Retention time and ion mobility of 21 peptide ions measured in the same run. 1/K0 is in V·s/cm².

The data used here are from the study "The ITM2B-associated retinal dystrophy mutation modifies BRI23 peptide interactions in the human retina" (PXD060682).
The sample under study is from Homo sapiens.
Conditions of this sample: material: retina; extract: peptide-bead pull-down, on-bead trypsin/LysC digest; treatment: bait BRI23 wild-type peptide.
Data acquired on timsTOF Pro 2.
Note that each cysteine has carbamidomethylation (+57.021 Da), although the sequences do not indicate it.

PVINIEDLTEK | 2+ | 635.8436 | 33.5 min | 0.919
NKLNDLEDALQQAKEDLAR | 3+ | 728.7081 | 39.1 min | 0.964
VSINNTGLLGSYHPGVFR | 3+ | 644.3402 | 32.8 min | 0.951
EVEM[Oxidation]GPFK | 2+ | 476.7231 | 21.3 min | 0.778
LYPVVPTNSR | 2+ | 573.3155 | 19.8 min | 0.915
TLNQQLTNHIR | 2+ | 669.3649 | 15.3 min | 0.976
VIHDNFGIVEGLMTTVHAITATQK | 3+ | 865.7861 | 42.4 min | 1.153
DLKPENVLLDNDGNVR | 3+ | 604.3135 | 28.3 min | 0.912
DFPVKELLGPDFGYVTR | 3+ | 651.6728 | 41.3 min | 0.941
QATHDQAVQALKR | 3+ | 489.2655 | 8.1 min | 0.790
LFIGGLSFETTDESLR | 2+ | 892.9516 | 39.6 min | 1.132
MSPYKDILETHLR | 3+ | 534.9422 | 27.1 min | 0.811
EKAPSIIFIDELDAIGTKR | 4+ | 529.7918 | 40.0 min | 0.860
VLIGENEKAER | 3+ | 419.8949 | 9.9 min | 0.793
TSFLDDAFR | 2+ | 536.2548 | 32.0 min | 0.865
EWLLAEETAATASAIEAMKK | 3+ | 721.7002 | 42.2 min | 1.034
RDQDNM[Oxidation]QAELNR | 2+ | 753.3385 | 10.8 min | 0.987
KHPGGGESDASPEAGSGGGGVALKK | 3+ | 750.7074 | 7.4 min | 1.030
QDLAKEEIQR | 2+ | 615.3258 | 10.0 min | 0.931
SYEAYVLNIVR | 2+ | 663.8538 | 36.7 min | 1.012
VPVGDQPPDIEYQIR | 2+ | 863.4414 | 28.0 min | 1.088